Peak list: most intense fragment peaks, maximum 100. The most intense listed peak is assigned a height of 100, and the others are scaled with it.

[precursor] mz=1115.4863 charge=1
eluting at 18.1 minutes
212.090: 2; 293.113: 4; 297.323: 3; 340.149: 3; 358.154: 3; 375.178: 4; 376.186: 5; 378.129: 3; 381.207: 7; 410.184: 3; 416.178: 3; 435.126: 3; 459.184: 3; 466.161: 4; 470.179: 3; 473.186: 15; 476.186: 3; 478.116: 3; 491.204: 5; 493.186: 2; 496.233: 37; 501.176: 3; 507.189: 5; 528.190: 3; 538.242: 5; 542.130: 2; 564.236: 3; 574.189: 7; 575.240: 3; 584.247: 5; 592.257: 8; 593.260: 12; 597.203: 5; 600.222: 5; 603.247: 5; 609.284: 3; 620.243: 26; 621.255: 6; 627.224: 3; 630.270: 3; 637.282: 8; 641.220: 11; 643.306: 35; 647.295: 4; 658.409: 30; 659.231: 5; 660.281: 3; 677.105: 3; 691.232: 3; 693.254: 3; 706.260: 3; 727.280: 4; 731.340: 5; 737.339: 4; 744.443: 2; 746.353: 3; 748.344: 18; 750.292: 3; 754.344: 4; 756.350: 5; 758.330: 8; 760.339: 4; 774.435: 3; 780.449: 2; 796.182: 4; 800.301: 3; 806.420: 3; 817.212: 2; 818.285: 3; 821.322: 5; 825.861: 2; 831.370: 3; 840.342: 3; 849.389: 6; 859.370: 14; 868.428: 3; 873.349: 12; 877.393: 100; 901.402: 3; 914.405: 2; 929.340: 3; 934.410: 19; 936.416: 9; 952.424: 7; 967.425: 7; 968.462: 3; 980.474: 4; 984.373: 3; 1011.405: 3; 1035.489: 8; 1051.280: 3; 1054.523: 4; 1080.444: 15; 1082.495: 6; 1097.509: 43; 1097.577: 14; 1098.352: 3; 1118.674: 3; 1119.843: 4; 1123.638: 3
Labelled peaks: 358.154 b3, 378.129 int DDF, 473.186 b4, 496.233 y4, 592.257 a5, 620.243 b5, 621.255 b5 M+1, 643.306 y5, 731.340 b6-NH3, 748.344 b6, 758.330 y6, 849.389 a7, 859.370 b7-H2O, 873.349 y7, 877.393 b7, 934.410 b8, 984.373 y8-H2O
Candidate peptides: {"LEDDFKEGY": "secure"}
Modifications: none
Chemical formula: C50H70N10O19
Calculated monoisotopic mass: 1114.4819 Da
Precursor error: -2.6 ppm
Intensity explained: 44%
Backbone bonds with an ion: 7 of 8
Protein match: Interleukin-32 (IL32, P24001)
Stretches of unproven order: L1-E2

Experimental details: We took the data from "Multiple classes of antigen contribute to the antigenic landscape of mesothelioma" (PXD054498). This one is from Homo sapiens. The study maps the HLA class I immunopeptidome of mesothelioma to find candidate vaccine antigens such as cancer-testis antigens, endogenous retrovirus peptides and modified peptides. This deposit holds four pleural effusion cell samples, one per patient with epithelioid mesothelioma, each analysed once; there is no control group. The sample: material: pleural effusion cells; clinical group: epithelioid malignant pleural mesothelioma; extract: HLA class I peptides (W6/32 immunoprecipitation). Enzyme: none (no digestion step). MS used: Bruker Daltonics timsTOF series.